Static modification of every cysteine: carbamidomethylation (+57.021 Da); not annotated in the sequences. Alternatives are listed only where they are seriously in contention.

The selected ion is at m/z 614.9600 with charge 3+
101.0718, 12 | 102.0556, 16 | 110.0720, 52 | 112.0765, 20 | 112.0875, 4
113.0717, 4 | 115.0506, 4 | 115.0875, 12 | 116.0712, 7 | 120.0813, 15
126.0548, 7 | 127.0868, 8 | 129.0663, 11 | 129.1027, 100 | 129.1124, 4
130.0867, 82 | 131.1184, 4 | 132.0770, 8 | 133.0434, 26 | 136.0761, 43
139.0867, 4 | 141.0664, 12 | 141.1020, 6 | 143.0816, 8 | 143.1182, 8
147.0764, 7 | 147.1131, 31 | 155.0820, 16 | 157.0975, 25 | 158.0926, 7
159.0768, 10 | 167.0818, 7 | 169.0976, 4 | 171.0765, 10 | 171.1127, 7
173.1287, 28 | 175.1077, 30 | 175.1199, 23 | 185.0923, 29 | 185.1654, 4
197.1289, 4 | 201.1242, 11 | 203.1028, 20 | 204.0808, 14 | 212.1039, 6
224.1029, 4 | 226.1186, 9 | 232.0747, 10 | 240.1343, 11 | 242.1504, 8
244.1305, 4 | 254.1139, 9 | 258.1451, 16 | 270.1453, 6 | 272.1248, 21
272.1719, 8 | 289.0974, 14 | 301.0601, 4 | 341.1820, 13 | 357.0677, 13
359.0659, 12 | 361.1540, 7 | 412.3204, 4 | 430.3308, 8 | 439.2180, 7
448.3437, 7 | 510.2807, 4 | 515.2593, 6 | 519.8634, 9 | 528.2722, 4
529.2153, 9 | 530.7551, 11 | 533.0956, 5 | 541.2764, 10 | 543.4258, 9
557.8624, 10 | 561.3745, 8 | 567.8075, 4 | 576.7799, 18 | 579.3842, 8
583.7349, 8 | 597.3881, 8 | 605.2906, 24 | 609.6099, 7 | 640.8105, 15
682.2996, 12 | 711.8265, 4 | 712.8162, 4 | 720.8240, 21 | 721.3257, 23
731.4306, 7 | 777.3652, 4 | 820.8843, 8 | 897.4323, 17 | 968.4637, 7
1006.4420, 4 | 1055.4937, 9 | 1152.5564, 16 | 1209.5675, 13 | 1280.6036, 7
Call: TTSLCAGPSASKNEYEK
P(correct): 90%
Mods: only the fixed ones
Precursor mass error: +6.3 ppm
Taxon: Homo sapiens
Measured neutral mass: 1841.858 Da
Annotated peaks:
y1-H2O: 129.1027
y1-NH3: 130.0867
immonium Y: 136.0761
y1: 147.1131
a2: 175.1077
b2-H2O: 185.0923
immonium C(cam): 133.0434
y11^2+: 605.2906
y13^2+ isotope: 721.3257
y13^2+: 720.8240
b3-H2O: 272.1248
b2: 203.1028
y10^2+: 576.7799
y7: 897.4323
immonium E: 102.0556
y2-H2O: 258.1451
y10: 1152.5564
y12^2+: 640.8105
int(CAG): 289.0974
y11: 1209.5675
y5: 682.2996
y9: 1055.4937
int(AGP): 226.1186
y15^2+: 820.8843
y12: 1280.6036
y3: 439.2180
y8: 968.4637
int(SLC): 361.1540
y13-H2O^2+: 711.8265
y14^2+: 777.3652

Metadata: organism=Homo sapiens. Recorded for this sample: material: peripheral blood mononuclear cells; treatment: untreated control; extract: nuclear proteins; method: Q Exactive LC-MS/MS. Protein digestion was performed with trypsin. The fragments were produced by HCD.